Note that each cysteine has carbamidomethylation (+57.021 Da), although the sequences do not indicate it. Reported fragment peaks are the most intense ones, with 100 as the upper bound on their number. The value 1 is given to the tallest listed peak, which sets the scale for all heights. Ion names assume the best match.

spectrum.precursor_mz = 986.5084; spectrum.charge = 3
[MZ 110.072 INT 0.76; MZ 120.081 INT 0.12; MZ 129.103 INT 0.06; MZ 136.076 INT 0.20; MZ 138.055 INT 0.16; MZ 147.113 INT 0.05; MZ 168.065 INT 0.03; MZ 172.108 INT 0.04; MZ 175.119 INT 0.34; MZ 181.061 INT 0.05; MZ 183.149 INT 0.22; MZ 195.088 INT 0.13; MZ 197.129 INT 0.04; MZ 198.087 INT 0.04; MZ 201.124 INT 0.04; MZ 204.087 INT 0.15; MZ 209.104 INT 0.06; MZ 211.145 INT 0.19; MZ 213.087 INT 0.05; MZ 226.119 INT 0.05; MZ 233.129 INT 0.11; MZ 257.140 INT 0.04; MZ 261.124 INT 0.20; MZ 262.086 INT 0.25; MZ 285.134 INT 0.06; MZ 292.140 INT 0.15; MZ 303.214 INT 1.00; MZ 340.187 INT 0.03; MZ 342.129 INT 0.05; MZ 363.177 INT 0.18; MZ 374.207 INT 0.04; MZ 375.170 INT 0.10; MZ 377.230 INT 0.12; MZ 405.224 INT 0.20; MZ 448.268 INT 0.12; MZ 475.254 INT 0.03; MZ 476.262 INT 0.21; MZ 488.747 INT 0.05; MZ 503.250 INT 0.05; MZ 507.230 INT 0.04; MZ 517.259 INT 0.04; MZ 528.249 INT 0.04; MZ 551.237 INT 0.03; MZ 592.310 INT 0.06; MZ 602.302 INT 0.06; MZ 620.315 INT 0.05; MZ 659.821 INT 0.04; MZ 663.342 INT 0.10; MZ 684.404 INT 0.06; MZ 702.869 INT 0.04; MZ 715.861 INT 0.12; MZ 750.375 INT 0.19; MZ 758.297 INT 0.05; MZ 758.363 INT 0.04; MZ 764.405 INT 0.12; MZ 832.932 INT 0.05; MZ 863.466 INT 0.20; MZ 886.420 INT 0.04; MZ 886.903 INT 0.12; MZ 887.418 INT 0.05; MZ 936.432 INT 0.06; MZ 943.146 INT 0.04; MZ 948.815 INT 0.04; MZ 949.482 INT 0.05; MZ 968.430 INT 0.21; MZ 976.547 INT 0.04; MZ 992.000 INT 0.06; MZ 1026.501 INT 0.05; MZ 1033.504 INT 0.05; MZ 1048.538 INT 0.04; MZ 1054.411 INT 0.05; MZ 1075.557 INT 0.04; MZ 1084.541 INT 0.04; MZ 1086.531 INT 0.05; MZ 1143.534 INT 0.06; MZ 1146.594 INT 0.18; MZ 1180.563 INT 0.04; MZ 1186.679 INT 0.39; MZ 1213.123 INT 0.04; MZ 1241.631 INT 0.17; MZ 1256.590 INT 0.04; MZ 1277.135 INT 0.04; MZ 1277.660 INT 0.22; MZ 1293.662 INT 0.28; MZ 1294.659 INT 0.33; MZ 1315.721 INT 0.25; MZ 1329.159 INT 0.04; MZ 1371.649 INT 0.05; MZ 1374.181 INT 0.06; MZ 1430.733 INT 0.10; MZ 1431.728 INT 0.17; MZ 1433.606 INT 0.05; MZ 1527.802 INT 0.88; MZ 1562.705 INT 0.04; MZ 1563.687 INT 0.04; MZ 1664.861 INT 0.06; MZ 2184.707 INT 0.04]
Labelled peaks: y1 (175.12), y2 (303.21), y5 (592.31), y6 (663.34), y7 (750.38), y8 (863.47), y9 (976.55), y11 (1186.68), y12 (1315.72), y14 (1527.80), y14^2 (764.41), y15 (1664.86), y15^2 (832.93), y22^2 (1213.12), y23^2 (1241.63), y26^2 (1374.18), y27^3 (948.82), b2 (211.15), b4 (405.22), b5 (476.26), b7 (620.32), b10^2 (488.75), b11 (1075.56), b12 (1146.59), b13 (1293.66), b14 (1430.73), b14^2 (715.86), b17^2 (886.42), b7-H2O (602.30), a2 (183.15), a4 (377.23), a5 (448.27), internal-GH (195.09), internal-SI (201.12), internal-HA (209.10), internal-PD (213.09), internal-FH-CO (257.14), internal-FH (285.13), internal-PGH (292.14), internal-EPI (340.19), internal-PDE (342.13), internal-PGHA (363.18), internal-PGHAGS (507.23), H immonium (110.07), F immonium (120.08), b13 M+1 (1294.66), b14 M+1 (1431.73)
Proposed sequence: LPGHAGSINEVAFHPDEPIIISASSDKR - 99%
PTMs: none
Calculated monoisotopic mass: 2956.5043 Da
Mass error: -0.3 ppm
From protein: U5 small nuclear ribonucleoprotein 40 kDa protein (SNRNP40, Q96DI7)
Residues: 323-350
Taxon: Homo sapiens
Order not fixed by the main ion series: G3-H4, I8-E10, P15-D16, P18-I19, S24-D26

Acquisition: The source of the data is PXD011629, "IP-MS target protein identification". Conditions of this sample: material: SDS-PAGE gel band of immunoprecipitate; treatment: immunoprecipitation with monoclonal antibody; extract: antibody pull-down, in-gel digest. The peptides result from digestion with trypsin. Fragmentation mode: HCD.